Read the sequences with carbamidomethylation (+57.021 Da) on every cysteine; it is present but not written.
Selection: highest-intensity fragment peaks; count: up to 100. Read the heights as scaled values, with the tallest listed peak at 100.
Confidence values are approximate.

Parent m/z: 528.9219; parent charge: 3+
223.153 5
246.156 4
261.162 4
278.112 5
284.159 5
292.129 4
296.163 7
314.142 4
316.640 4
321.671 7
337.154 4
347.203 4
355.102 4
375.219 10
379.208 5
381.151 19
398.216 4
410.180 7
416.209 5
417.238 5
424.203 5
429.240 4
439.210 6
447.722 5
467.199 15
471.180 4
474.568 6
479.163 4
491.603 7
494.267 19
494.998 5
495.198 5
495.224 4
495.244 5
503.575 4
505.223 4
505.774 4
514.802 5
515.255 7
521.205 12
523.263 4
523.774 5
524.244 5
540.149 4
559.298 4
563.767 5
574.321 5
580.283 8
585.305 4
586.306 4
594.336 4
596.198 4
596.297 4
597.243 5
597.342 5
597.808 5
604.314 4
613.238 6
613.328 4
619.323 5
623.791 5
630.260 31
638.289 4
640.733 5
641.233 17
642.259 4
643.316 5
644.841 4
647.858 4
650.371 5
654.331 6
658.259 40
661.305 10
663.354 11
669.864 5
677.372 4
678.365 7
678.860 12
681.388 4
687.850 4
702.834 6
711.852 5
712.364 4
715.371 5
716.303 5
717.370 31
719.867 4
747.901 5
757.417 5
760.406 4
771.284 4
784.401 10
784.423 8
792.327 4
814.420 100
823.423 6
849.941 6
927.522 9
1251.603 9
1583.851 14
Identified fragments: 246.156 -> y2, 278.112 -> b2, 296.163 -> y5++, 321.671 -> y6-H2O++, 347.203 -> y3, 379.208 -> internal QHI, 381.151 -> internal DQH, 398.216 -> y11+++, 474.568 -> y13+++, 494.267 -> y4, 495.198 -> internal NDQH, 521.205 -> b4, 523.774 -> y10-H2O++, 630.260 -> a5, 641.233 -> b5-NH3, 643.316 -> y6-NH3, 654.331 -> y12++, 658.259 -> b5, 661.305 -> b12-H2O++, 702.834 -> y13-NH3++, 717.370 -> y7, 814.420 -> y8, 927.522 -> y9
Call: YNDQHIPGS[-18.0106]PFTAR
Estimated confidence: 85%
Modifications: dehydration on S9 | Elemental formula: C71H101N21O21 | Calculated mass: 1583.7481 Da | Share of listed intensity explained: 46% | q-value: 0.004 | Neutral mass: 1583.744 Da | Residues the ladder does not order: G8-S9, A13-R14

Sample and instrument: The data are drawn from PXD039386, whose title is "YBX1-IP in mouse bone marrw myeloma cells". In terms of species, the sample is from Mus musculus. Experimental condition: material: bone marrow myeloma cells; treatment: immunoprecipitation with anti-YBX1 antibody; extract: YBX1 immunoprecipitate, in-gel trypsin digest. Enzyme: trypsin. Note that the data were acquired on Q Exactive HF with CID fragmentation.